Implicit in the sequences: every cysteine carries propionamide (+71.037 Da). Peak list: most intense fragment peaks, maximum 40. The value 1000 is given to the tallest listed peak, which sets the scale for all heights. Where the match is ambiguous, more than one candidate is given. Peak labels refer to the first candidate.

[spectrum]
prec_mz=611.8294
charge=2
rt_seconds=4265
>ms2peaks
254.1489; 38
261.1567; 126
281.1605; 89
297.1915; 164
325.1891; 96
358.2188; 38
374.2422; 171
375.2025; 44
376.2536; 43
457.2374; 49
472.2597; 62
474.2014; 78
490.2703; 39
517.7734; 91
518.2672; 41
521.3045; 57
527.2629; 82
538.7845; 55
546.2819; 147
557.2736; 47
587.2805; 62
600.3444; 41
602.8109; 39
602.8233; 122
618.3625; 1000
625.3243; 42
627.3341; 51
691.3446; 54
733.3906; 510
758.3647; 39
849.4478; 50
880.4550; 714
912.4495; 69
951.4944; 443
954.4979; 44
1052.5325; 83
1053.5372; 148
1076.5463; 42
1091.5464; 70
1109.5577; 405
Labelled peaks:
m/z 261.1567: y3+ +GGK
m/z 374.2422: y4+ +L
m/z 521.3045: y5+ +F
m/z 618.3625: y6+ +P
m/z 733.3906: y7+ +D
m/z 880.4550: y8+ +F
m/z 951.4944: y9+ +A
m/z 1052.5325: y10+ +T
m/z 1109.5577: y11+ +G
m/z 490.2703: b5+
m/z 1076.5463: b11+
m/z 517.7734: y10-H2O++
m/z 518.2672: y10-NH3++
m/z 1091.5464: y11-H2O+
m/z 546.2819: y11-H2O++
m/z 254.1489: b3-H2O+
m/z 325.1891: b4-H2O+
m/z 472.2597: b5-H2O+
m/z 587.2805: b6-H2O+
m/z 602.8233: parent-H2O++
m/z 375.2025: int. FLGG
Rank 1: LGTAFDPFLGGK (confidence 99%)
Precursor error: +4.0 ppm
Matched intensity: 78%
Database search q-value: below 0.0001
Peptide ends: one end was not made by the enzyme
Residues whose order the peaks leave open: none

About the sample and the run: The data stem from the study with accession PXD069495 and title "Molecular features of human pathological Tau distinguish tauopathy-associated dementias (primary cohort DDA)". Organism of origin: Homo sapiens. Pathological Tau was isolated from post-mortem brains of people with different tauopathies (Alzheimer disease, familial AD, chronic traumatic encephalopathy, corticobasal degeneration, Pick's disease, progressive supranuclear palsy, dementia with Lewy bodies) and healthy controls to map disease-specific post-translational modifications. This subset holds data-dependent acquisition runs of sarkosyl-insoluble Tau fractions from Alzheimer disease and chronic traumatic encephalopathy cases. Recorded for this sample: material: cerebral cortex; clinical group: chronic traumatic encephalopathy; extract: sarkosyl-insoluble fraction. Protease used: trypsin. The experiment used timsTOF Pro as its mass spectrometer.